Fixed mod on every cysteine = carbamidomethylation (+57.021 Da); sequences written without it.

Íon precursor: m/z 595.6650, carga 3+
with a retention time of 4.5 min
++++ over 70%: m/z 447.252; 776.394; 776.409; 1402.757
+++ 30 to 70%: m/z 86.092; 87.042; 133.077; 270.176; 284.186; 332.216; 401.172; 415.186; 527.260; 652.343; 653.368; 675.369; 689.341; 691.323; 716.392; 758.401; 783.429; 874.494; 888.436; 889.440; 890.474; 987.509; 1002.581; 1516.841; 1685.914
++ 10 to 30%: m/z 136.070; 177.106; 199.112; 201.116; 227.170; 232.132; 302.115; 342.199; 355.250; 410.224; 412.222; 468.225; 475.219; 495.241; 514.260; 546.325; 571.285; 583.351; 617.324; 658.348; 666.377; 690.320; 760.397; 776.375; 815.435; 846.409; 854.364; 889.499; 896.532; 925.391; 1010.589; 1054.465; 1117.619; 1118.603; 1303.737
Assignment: VGILVWDLITEVN(deam)GKK 25%
Ions assigned: 270.18 is b3 | 342.20 is int DLI | 447.25 is y4 | 546.33 is y5 | 652.34 is y11^2 | 658.35 is y6-17 | 675.37 is y6 | 758.40 is y7-18 | 776.41 is y7 | 783.43 is b7 | 889.50 is y8 | 896.53 is b8 | 1002.58 is y9 | 1117.62 is y10 | 1402.76 is y12 | 1685.91 is y15

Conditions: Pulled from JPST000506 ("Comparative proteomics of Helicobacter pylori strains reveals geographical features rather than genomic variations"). Conditions of this sample: organism: Helicobacter pylori. The proteins had been digested by trypsin.